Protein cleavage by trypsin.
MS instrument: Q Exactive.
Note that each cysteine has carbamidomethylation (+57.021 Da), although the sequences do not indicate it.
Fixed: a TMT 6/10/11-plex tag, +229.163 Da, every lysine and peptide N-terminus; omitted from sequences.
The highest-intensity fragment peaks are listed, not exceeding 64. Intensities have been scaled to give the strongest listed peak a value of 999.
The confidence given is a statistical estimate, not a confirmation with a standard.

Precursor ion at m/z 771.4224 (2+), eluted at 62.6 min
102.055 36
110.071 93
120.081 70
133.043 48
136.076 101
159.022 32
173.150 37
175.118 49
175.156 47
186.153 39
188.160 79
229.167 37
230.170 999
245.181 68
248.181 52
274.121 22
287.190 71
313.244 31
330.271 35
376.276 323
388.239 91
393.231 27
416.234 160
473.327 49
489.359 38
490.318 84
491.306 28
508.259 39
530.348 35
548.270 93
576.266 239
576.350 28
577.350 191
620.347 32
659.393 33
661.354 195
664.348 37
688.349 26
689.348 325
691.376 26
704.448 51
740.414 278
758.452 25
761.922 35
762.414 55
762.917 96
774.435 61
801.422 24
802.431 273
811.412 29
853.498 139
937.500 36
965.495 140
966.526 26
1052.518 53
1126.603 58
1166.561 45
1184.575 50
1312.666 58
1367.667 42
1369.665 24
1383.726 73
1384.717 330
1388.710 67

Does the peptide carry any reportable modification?
No modification to report.

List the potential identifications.
GECIIYSNK [0.99]

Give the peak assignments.
cleaved tag = 230.170 | b4 = 689.348 | y1 = 376.276 | y4 = 740.414 | b5 = 802.431 | b3 = 576.266 | a4 = 661.354 | y3 = 577.350 | b2 = 416.234 | b6 = 965.495 | y5 = 853.498 | imm(Y) = 136.076 | parent-NH3^2+ = 762.917 | a3 = 548.270 | a2 = 388.239 | y2 = 490.318 | b1 = 287.190 | a5 = 774.435 | y7 = 1126.603 | parent-H2O^2+ = 762.414 | b7 = 1052.518 | imm(C(cam)) = 133.043 | b8 = 1166.561 | a6 = 937.500 | imm(E) = 102.055 | CI internal = 274.121